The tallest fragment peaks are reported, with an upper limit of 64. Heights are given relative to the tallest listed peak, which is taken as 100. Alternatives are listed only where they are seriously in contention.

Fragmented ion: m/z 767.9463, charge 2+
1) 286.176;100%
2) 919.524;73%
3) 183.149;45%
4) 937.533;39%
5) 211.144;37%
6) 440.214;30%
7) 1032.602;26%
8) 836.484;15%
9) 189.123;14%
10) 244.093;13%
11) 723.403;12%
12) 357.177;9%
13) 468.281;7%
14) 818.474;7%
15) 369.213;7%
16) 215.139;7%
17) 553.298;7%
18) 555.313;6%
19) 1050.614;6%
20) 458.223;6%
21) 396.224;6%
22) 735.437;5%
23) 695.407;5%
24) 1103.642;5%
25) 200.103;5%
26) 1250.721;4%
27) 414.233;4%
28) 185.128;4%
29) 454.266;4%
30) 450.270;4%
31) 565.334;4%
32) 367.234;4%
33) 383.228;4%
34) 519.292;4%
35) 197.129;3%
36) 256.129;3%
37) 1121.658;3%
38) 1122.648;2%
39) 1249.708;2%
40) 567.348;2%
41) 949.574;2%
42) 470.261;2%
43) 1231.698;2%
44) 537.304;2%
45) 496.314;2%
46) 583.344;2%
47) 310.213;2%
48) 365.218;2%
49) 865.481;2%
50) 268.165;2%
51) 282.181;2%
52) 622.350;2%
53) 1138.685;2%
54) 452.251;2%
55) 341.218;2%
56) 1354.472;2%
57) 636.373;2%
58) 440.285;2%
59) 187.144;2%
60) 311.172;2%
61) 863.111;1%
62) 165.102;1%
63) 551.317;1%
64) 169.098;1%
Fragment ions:
m/z 169.098: internal PA
m/z 183.149: internal PL-CO
m/z 185.128: internal AL
m/z 187.144: internal LT-CO
m/z 189.123: y2
m/z 197.129: internal LT-H2O
m/z 200.103: internal AQ
m/z 211.144: internal PL
m/z 215.139: internal LT
m/z 256.129: b3
m/z 268.165: y3-H2O
m/z 282.181: internal PAL
m/z 286.176: y3
m/z 341.218: a4
m/z 367.234: internal PGLV
m/z 369.213: b4
m/z 383.228: internal PALT
m/z 396.224: y4-H2O
m/z 414.233: y4
m/z 440.285: a5
m/z 450.270: b5-H2O
m/z 454.266: internal PGLVS
m/z 468.281: b5
m/z 496.314: internal PALTL
m/z 537.304: b6-H2O
m/z 551.317: internal PGLVSP
m/z 555.313: b6
m/z 567.348: internal PALTLA
m/z 695.407: a8
m/z 723.403: b8
m/z 818.474: b9-H2O
m/z 836.484: b9
m/z 919.524: b10-H2O
m/z 937.533: b10
m/z 1032.602: b11-H2O
m/z 1050.614: b11
m/z 1103.642: b12-H2O
m/z 1121.658: b12
m/z 1231.698: b13-H2O
m/z 1249.708: b13
Peptide call: TPGLVSPALTLAQPLG
Probability: 99%
Modifications: none
Formula: C70H119N17O21
Theoretical neutral mass: 1533.8766 Da
Intensity explained: 81%
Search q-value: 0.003
Protein match: Poly(U)-binding-splicing factor PUF60 (PUF60, Q9UHX1)
Protein positions: 350-365
Precursor neutral mass: 1533.878 Da

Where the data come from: Species sampled: Homo sapiens. Conditions of this sample: material: ovarian tumor tissue; clinical group: high-grade serous ovarian carcinoma; extract: MHC class I immunoprecipitated peptides (W6/32). The workflow contained no protease digestion step. Spectra from Q Exactive HF.